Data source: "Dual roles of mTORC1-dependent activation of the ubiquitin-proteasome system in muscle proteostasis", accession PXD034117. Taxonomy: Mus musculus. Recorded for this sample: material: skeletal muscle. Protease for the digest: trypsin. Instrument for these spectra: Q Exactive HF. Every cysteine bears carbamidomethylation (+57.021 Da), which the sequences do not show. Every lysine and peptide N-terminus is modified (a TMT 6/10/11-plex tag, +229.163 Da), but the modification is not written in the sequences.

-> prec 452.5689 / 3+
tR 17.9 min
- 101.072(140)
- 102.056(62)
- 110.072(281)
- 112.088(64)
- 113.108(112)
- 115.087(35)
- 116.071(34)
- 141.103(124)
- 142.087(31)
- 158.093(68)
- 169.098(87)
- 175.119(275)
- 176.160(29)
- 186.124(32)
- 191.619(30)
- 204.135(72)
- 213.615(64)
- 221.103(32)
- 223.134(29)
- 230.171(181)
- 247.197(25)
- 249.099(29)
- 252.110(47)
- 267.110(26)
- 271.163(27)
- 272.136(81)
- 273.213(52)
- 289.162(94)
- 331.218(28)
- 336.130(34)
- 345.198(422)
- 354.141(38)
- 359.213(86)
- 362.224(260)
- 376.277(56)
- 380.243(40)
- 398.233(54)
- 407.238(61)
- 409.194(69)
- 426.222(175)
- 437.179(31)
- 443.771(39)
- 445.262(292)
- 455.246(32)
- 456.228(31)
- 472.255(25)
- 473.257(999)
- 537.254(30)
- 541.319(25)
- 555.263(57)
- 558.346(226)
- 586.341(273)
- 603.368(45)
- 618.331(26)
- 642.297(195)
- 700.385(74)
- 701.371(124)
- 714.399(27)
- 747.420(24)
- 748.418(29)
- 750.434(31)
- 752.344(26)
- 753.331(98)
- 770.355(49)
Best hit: DQLQSEHNR, probability 99%
Modified residues: only the fixed ones; Molecular formula: C52[13C]4H91N18[15N]O20; Share of listed intensity explained: 71%; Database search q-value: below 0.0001; Protein's organism: Mus musculus; Neutral mass: 1354.685 Da; Order not fixed by the main ion series: none
Assigned peaks:
m/z 473.257: b2
m/z 345.198: b1
m/z 445.262: a2
m/z 110.072: immonium H
m/z 175.119: y1
m/z 586.341: b3
m/z 558.346: a3
m/z 642.297: y5
m/z 230.171: intact tag
m/z 426.222: y3
m/z 101.072: immonium Q
m/z 753.331: y6-NH3
m/z 289.162: y2
m/z 272.136: y2-NH3
m/z 409.194: y3-NH3
m/z 158.093: y1-NH3
m/z 112.088: immonium R-NH3
m/z 213.615: y3(2+)
m/z 102.056: immonium E
m/z 555.263: y4
m/z 770.355: y6
m/z 252.110: int HN
m/z 354.141: int SEH
m/z 336.130: int SEH-H2O
m/z 455.246: b2-H2O
m/z 456.228: b2-NH3
m/z 537.254: y4-H2O
m/z 249.099: int EH-H2O
m/z 714.399: b4
m/z 267.110: int EH
m/z 752.344: y6-H2O